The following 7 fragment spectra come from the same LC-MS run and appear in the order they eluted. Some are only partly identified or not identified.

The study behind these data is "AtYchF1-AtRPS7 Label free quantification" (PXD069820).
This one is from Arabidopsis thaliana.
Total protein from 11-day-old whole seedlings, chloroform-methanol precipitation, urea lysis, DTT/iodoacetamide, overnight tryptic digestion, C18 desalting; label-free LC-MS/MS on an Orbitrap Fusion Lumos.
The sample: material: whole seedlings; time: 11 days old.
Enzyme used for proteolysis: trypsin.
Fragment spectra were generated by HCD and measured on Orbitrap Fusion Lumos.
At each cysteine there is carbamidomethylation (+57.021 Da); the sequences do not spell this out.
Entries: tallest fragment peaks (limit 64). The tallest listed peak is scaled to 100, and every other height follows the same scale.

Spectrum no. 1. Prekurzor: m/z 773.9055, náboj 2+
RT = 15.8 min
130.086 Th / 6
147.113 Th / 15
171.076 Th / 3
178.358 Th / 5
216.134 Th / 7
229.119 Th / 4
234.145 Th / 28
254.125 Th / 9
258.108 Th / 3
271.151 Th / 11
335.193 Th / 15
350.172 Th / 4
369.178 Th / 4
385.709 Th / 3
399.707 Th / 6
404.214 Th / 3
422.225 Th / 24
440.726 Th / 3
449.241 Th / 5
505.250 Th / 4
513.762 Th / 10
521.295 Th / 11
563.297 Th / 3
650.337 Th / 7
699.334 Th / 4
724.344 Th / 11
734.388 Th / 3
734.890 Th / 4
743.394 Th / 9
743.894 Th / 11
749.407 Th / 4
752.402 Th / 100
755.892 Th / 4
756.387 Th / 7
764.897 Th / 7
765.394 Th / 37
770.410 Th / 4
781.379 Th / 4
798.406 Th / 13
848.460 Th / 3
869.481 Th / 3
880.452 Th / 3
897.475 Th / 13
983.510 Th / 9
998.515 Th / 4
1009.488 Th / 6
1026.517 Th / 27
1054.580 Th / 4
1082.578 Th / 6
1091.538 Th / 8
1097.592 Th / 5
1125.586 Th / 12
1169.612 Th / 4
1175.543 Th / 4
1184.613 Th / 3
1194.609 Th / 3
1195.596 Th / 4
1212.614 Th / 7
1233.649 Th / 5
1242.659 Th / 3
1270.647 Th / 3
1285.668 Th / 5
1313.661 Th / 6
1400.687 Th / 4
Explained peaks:
147.113  y1
234.145  y2
335.193  y3
422.225  y4
521.295  y5
650.337  y6
749.407  y7
271.151  b2
699.334  b5
798.406  b6
399.707  b6 2+
897.475  b7
449.241  b7 2+
1026.517  b8
513.762  b8 2+
1125.586  b9
563.297  b9 2+
1212.614  b10
1313.661  b11
1400.687  b12
130.086  y1-NH3
216.134  y2-H2O
404.214  y4-H2O
254.125  b2-NH3
781.379  b6-NH3
880.452  b7-NH3
440.726  b7-NH3 2+
1009.488  b8-NH3
505.250  b8-NH3 2+
1194.609  b10-H2O
1195.596  b10-NH3
770.410  a6
869.481  a7
998.515  a8
1097.592  a9
1285.668  a11
764.897  prec-H2O 2+
765.394  prec-NH3 2+
229.119  VE internal
Putative peptide: NRPCK[Carbamyl]VVEVSTSK
ID confidence: very likely, 90%
Share of listed intensity explained: 61%
Neutral mass: 1545.796 Da

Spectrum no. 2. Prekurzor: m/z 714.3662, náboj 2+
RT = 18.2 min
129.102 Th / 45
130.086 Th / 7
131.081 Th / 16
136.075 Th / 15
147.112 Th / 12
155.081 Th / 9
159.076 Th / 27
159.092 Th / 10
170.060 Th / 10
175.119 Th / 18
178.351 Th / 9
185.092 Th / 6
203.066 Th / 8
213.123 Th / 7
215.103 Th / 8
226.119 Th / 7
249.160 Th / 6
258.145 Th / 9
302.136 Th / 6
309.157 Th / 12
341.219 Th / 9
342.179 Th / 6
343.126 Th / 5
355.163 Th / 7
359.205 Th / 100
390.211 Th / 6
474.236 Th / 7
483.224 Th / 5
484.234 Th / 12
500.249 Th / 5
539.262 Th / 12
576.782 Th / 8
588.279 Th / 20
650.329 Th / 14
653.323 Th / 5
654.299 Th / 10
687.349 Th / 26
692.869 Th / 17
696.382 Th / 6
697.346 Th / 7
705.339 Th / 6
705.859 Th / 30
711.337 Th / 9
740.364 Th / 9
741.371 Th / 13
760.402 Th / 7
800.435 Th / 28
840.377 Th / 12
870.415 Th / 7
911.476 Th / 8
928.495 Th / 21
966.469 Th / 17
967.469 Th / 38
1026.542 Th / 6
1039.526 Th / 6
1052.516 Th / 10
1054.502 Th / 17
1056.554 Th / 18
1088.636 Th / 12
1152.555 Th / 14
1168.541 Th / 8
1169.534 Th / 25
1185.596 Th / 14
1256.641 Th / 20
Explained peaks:
175.119  y1
359.205  y3
474.236  y4
588.279  y5
687.349  y6
800.435  y7
928.495  y8
1056.554  y9
1185.596  y10
1256.641  y11
500.249  b4
342.179  y3-NH3
911.476  y8-NH3
1039.526  y9-NH3
226.119  b2-NH3
355.163  b3-NH3
483.224  b4-NH3
1052.516  b9-NH3
705.859  prec-NH3 2+
185.092  PS internal
341.219  QLV internal
Putative peptide: [Carbamyl]-KAEQQLVNDPSR
ID confidence: very likely, 90%
Share of listed intensity explained: 42%
Neutral mass: 1426.718 Da

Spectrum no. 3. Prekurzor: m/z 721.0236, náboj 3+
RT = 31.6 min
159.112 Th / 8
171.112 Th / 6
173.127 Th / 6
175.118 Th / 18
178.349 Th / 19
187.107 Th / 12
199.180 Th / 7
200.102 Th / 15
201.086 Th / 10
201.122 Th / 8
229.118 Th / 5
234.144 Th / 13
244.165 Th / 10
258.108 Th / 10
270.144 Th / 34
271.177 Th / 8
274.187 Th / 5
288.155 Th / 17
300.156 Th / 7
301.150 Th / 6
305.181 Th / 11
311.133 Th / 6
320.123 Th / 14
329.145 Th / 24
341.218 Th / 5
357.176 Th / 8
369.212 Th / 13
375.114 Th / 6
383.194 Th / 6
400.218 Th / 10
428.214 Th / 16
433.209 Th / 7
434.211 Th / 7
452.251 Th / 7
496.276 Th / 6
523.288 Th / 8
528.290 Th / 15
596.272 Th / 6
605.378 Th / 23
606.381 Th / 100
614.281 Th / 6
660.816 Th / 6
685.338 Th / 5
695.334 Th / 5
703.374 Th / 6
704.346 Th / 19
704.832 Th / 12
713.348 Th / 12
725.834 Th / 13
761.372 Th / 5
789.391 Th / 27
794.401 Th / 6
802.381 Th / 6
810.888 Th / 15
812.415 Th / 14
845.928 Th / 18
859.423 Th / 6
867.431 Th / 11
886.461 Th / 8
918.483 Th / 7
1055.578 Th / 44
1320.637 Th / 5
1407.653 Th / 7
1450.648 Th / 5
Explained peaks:
234.144  y2
305.181  y3
452.251  y4
523.288  y5
918.483  y8
1450.648  y14
725.834  y14 2+
810.888  y16 2+
867.431  y17 2+
200.102  b3
329.145  b4
428.214  b5
288.155  y3-NH3
802.381  y16-NH3 2+
311.133  b4-H2O
301.150  a4
400.218  a5
258.108  GAE internal
300.156  AEV internal
357.176  GAEV internal
375.114  SGDD internal
Putative peptide: AGAEVIGISGDDSASHK[Carbamyl]AFASK
ID confidence: toss-up, 40%
Neutral mass: 2160.049 Da

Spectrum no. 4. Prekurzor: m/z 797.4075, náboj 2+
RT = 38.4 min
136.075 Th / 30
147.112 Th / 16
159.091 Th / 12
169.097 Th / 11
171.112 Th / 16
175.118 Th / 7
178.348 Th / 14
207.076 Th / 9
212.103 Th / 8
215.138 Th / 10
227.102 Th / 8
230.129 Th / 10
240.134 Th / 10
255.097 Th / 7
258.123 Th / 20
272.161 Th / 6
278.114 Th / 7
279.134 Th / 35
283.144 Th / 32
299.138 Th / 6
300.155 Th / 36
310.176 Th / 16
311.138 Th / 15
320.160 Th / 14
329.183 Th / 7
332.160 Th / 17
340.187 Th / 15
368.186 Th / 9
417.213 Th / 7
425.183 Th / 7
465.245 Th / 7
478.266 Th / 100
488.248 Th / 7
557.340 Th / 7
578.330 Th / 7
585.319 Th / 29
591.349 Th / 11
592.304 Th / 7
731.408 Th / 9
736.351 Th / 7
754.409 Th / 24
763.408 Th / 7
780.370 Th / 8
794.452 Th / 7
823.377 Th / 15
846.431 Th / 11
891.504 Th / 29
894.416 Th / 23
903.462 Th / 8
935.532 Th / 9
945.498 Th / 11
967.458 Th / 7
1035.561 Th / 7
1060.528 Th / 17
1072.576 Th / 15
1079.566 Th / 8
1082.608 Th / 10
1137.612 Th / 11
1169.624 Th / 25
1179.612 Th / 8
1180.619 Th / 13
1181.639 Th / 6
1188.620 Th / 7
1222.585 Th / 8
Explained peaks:
279.134  y2
592.304  y5
1072.576  y10
1169.624  y11
585.319  y11 2+
311.138  b2
425.183  b3
283.144  a2
465.245  PPGNV internal
578.330  PPGNVI internal
136.075  Y immonium
Putative peptide: FYNPPGNVIGQKPY
ID confidence: likely, 80%
Neutral mass: 1592.800 Da

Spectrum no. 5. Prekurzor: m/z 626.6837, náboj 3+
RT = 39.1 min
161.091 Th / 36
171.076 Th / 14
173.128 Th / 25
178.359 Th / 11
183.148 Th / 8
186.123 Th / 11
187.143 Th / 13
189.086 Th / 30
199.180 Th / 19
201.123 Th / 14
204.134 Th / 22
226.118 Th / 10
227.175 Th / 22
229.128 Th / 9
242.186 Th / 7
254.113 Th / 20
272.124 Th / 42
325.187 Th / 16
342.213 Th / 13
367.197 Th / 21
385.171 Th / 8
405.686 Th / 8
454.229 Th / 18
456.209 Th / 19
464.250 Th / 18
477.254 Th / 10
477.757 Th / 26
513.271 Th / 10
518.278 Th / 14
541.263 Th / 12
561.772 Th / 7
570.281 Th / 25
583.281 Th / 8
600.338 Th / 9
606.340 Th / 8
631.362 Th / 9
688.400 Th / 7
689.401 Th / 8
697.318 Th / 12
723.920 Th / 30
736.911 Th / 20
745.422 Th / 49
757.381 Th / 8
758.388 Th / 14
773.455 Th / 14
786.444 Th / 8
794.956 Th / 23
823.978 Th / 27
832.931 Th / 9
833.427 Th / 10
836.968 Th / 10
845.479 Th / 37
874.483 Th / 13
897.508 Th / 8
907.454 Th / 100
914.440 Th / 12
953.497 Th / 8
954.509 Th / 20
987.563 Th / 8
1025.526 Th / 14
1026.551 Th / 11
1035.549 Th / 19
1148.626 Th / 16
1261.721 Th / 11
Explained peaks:
204.134  y2
367.197  y3
697.318  y6
907.454  y8
454.229  y8 2+
1035.549  y9
518.278  y9 2+
1148.626  y10
1261.721  y11
631.362  y11 2+
745.422  y13 2+
794.956  y14 2+
845.479  y15 2+
189.086  b2
186.123  y2-H2O
736.911  y13-NH3 2+
786.444  y14-NH3 2+
836.968  y15-NH3 2+
171.076  b2-H2O
272.124  b3-H2O
161.091  a2
173.128  TV-CO internal
199.180  LL-CO internal
201.123  TV internal
227.175  LL internal
229.128  GK[Carbamyl] internal
242.186  LK internal
325.187  PLN internal
342.213  GK[Carbamyl]L internal
541.263  PLNSE internal
Putative peptide: STTVGK[Carbamyl]LLKPLNSEYGK
ID confidence: very likely, 90%
Share of listed intensity explained: 60%
Species: Arabidopsis thaliana
Neutral mass: 1877.029 Da

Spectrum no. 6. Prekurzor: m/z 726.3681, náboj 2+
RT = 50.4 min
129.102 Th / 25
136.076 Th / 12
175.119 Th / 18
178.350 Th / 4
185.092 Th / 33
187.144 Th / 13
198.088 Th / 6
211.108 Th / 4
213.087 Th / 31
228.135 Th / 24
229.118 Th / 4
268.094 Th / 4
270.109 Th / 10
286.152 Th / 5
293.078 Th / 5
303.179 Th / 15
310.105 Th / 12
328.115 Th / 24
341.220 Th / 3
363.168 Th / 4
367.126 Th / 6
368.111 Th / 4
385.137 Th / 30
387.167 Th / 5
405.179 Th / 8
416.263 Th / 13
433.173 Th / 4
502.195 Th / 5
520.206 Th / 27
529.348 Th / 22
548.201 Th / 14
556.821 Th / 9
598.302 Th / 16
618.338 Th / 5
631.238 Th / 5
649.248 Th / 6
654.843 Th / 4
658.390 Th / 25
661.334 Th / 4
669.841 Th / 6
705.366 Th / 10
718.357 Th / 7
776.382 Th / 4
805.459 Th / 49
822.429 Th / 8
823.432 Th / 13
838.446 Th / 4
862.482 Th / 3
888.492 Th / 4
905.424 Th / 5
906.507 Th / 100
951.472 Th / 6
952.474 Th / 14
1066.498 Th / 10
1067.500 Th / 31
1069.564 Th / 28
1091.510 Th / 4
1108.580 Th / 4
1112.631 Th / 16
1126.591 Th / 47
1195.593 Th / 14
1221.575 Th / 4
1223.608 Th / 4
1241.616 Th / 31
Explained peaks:
175.119  y1
618.338  y5
822.429  y7
951.472  y8
1066.498  y9
Putative peptide: [Carbamyl]-TIKDEGFGSLWR
ID confidence: long shot, 30%
Other candidates: TIK[Carbamyl]DEGFGSLWR (long shot, 5%)
The doubt is over which residue is modified.
Neutral mass: 1450.722 Da

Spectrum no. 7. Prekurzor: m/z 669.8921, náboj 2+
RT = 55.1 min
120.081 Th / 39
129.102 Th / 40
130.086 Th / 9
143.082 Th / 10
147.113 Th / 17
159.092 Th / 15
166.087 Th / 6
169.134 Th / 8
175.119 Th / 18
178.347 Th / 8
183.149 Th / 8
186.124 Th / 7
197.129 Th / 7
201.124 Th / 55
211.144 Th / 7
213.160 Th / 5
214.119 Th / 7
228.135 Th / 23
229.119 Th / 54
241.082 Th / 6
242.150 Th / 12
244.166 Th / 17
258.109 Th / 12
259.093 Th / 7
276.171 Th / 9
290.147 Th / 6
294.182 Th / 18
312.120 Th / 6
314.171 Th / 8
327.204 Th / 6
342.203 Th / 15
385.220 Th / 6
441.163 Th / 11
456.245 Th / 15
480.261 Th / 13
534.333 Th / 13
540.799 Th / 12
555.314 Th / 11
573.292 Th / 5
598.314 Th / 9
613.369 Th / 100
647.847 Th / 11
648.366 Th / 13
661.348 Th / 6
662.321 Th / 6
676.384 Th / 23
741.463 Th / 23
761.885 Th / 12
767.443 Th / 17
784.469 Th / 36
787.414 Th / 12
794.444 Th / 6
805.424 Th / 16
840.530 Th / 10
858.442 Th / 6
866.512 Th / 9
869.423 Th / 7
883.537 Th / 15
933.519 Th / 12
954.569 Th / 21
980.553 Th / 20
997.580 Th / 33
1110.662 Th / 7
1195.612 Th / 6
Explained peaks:
175.119  y1
290.147  y2
613.369  y5
784.469  y6
883.537  y7
997.580  y8
1110.662  y9
229.119  b2
342.203  b3
456.245  b4
555.314  b5
385.220  y3-H2O
767.443  y6-NH3
866.512  y7-NH3
980.553  y8-NH3
201.124  a2
183.149  PL-CO internal
186.124  NV-CO internal
211.144  PL internal
214.119  NV internal
228.135  IN internal
327.204  INV internal
Putative peptide: DIINVK[Carbamyl]PLIDR
ID confidence: very likely, 90%
Share of listed intensity explained: 48%
Neutral mass: 1337.770 Da